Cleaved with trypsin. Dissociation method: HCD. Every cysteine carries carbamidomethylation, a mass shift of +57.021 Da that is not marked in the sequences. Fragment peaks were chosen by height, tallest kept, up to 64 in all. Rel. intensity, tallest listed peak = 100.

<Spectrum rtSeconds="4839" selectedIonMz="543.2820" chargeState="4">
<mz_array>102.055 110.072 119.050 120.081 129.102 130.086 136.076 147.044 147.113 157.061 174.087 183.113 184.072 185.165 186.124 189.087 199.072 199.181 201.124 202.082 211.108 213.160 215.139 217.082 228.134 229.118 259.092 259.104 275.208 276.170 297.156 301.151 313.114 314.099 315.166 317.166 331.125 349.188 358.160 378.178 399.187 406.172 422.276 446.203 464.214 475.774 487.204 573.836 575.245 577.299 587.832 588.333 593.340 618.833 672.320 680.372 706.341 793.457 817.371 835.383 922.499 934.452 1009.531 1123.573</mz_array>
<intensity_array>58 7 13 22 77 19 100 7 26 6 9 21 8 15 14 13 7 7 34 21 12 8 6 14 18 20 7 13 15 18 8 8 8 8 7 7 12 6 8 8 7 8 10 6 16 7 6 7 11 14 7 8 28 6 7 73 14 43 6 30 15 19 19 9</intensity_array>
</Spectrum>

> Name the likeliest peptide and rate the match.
{"YGKDLEEVLNSELSGNFKK": "99%"}

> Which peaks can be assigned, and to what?
| m/z | ion |
|---|---|
| 102.055 | immonium E |
| 120.081 | immonium F |
| 129.102 | y1-H2O+ |
| 130.086 | y1-NH3+ |
| 136.076 | immonium Y |
| 147.113 | y1+ |
| 174.087 | internal-NS-CO |
| 183.113 | internal-LS-H2O |
| 184.072 | internal-NS-H2O |
| 185.165 | internal-VL-CO |
| 186.124 | internal-GK |
| 189.087 | internal-SE-CO |
| 199.072 | internal-SE-H2O |
| 201.124 | internal-LS |
| 202.082 | internal-NS |
| 213.160 | internal-VL |
| 217.082 | internal-SE |
| 228.134 | internal-LN |
| 229.118 | internal-DL |
| 259.092 | internal-EE |
| 259.104 | internal-SGN |
| 275.208 | y2+ |
| 276.170 | internal-FK |
| 297.156 | internal-LNS-H2O |
| 301.151 | internal-GKD |
| 313.114 | internal-NSE-H2O |
| 315.166 | internal-LNS |
| 331.125 | internal-NSE |
| 349.188 | b3+ |
| 358.160 | internal-DLE |
| 406.172 | internal-SGNF |
| 422.276 | y3+ |
| 446.203 | b4-H2O+ |
| 464.214 | b4+ |
| 487.204 | internal-DLEE |
| 577.299 | b5+ |
| 593.340 | y5+ |
| 618.833 | y11++ |
| 680.372 | y6+ |
| 706.341 | b6+ |
| 793.457 | y7+ |
| 817.371 | b7-H2O+ |
| 835.383 | b7+ |
| 922.499 | y8+ |
| 934.452 | b8+ |
| 1009.531 | y9+ |
| 1123.573 | y10+ |

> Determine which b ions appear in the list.
b3, b4, b5, b6, b7 and b8.

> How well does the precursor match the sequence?
We calculate m/z 543.2811, so the error is +1.6 ppm.

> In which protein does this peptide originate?
Annexin A13 (Anxa13, Q99JG3), residues 61 to 79.